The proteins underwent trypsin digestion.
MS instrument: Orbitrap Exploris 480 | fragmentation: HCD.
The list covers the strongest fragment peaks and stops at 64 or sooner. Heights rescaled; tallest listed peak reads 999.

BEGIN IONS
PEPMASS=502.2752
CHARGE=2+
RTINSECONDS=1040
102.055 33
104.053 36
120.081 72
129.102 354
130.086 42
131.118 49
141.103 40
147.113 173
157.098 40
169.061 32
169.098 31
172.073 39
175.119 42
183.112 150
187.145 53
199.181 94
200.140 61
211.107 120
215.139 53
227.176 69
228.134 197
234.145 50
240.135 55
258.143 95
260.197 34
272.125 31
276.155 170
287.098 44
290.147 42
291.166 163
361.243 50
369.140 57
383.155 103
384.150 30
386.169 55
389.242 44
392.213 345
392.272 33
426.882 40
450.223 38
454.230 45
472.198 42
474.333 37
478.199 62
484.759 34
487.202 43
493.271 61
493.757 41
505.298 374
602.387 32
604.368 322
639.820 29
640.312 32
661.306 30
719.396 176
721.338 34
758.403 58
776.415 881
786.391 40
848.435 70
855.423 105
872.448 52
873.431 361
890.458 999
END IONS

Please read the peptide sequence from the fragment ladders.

Precursor m/z 502.2752, charge 2+, neutral mass 1002.536 Da.

y ladder, read from the C-terminal end, beginning with water plus a proton (19.018):
y1 147.113: +128.095 = K
y2 234.145: +87.032 = S
y3 291.166: +57.021 = G
y4 392.213: +101.047 = T
y5 505.298: +113.085 = L/I
y6 604.368: +99.070 = V
y7 719.396: +115.028 = D
y8 776.415: +57.019 = G
y9 890.458: +114.043 = N
Interval from the last y ion to the full peptide (MH+): 113.09 = L/I

The matched peptide reads INGDVLTGSK and has a calculated mass of 1002.535 Da. The mass differences alone cannot distinguish L from I.

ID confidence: very strong
Marked peaks:
147.113  y1 +K
234.145  y2 +S
291.166  y3 +G
392.213  y4 +T
505.298  y5 +L
604.368  y6 +V
719.396  y7 +D
776.415  y8 +G
890.458  y9 +N
228.134  b2 +IN
129.102  y1-H2O
130.086  y1-NH3
758.403  y8-H2O
872.448  y9-H2O
873.431  y9-NH3
211.107  b2-NH3
383.155  b4-NH3
200.140  a2
493.271  prec-H2O^2
493.757  prec-NH3^2
172.073  int NG
187.145  int LT-CO
215.139  int LT
272.125  int GDV
287.098  int NGD
386.169  int NGDV